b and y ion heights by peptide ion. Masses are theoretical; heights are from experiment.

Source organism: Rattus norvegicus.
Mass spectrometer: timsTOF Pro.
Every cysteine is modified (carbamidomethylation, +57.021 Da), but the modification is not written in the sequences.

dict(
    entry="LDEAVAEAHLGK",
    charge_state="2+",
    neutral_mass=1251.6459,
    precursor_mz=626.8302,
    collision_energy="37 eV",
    mz_array=[229.118,358.161,429.198,454.277,525.314,528.266,654.357,725.394,728.346,824.462,895.500,936.442,1024.542,1139.569],
    intensity_array=[40,56,38,31,48,22,30,100,8,56,60,24,33,25],
    assignment=["b2","b3","b4","y4","y5","b5","y6","y7","b7","y8","y9","b9","y10","y11"]
)

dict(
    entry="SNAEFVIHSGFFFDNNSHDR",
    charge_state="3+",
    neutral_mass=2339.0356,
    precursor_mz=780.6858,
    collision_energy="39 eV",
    mz_array=[202.082,273.119,371.665,402.162,427.205,429.178,493.241,514.237,521.751,549.230,628.280,648.299,678.292,721.808,742.323,742.354,761.383,790.337,846.879,857.350,896.414,898.442,969.948,1004.418,1025.956,1034.469,1042.495,1069.988,1151.486,1189.564,1298.555,1336.632,1355.576,1442.608],
    intensity_array=[41,33,83,22,64,32,37,49,70,41,40,48,38,52,100,38,35,70,50,34,49,30,46,69,70,36,7,6,36,6,15,6,40,19],
    assignment=["b2","b3","y6++","b4","y3","y7++","b9++","y4","b10++","b5","y5","b6","y11++","y12++","y6","b13++","b7","y13++","y14++","y7","y15++","b8","y16++","y8","b18++","y17++","b10","y18++","y9","b11","y10","b12","y11","y12"]
)

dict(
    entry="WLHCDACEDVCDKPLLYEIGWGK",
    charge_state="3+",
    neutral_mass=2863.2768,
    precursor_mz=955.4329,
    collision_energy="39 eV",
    mz_array=[437.230,447.235,560.319,689.362,789.903,950.395,965.509,1077.006,1078.593,1175.646,1187.424,1283.064],
    intensity_array=[60,37,60,67,77,100,19,51,55,34,34,57],
    assignment=["b3","y4","y5","y6","y13++","b15++","y8","y18++","y9","y10","b9","y21++"]
)